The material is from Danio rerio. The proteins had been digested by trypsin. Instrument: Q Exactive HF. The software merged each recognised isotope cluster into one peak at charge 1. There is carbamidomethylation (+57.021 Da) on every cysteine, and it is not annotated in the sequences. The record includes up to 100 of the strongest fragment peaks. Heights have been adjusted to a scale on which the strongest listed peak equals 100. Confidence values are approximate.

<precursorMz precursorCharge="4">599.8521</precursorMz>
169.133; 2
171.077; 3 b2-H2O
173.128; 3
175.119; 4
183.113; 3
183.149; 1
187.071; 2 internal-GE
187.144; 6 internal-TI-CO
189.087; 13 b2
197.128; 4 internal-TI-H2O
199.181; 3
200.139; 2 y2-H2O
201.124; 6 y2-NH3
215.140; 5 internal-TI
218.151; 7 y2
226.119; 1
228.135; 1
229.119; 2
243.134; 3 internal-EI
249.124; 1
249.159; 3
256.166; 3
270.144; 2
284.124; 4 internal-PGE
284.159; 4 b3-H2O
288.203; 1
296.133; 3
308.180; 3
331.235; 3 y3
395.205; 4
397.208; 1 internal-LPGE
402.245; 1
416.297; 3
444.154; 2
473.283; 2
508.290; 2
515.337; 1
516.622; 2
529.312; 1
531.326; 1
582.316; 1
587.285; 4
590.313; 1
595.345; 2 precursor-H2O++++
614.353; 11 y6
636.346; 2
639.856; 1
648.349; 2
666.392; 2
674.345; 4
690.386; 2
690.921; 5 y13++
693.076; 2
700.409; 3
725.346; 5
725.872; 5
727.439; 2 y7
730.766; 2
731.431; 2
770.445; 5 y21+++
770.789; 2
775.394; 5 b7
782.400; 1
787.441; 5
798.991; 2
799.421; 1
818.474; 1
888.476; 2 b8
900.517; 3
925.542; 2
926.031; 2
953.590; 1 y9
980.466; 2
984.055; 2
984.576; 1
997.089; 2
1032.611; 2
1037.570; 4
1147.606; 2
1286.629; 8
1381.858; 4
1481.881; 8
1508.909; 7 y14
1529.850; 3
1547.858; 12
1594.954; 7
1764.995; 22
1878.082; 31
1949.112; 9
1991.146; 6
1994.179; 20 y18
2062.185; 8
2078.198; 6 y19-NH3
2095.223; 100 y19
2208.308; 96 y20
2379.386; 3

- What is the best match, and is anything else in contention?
  STITSREIQTAVRLLLPGELAK (prob. 99%)